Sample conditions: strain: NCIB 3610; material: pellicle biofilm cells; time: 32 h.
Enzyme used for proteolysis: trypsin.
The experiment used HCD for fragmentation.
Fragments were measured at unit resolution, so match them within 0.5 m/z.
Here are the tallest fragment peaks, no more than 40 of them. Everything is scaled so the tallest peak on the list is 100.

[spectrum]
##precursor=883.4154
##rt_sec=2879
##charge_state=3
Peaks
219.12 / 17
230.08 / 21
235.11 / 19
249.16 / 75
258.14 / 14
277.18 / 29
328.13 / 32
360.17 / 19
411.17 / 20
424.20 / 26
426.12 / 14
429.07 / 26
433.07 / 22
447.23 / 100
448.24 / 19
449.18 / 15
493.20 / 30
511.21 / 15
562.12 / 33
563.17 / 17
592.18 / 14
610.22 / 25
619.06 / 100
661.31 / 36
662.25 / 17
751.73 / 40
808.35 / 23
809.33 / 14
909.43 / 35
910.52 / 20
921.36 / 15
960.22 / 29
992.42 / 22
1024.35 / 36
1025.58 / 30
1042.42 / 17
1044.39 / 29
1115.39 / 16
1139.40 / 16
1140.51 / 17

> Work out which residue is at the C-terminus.
Arginine (R).

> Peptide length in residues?
It contains 24 residues.

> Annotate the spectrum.
y3 = 360.17, y4 = 447.23, y5 = 562.12, y6 = 661.31, y7 = 808.35, y8 = 909.43, y10 = 1139.40, y11++ = 619.06, b2 = 277.18, b3 = 424.20, b4 = 511.21, b5 = 610.22, b9 = 1042.42, b17++ = 921.36, b19++ = 1044.39, b5-H2O = 592.18, a2 = 249.16, b4-H2O or b8++ = 493.20, y9 or b9-H2O = 1024.35, y4 13C = 448.24, y6 13C = 662.25, y7 13C = 809.33, y8 13C = 910.52

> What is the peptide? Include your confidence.
1. LYM[+15.9949]SVDMEGISGLPDDTFVDSGKR (very high, 98%)

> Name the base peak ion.
It is y11++ at m/z 619.06: the last 11 residues (PDDTFVDSGKR), charge 2+.

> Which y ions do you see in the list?
y3, y4, y5, y6, y7, y8, y10 and y11.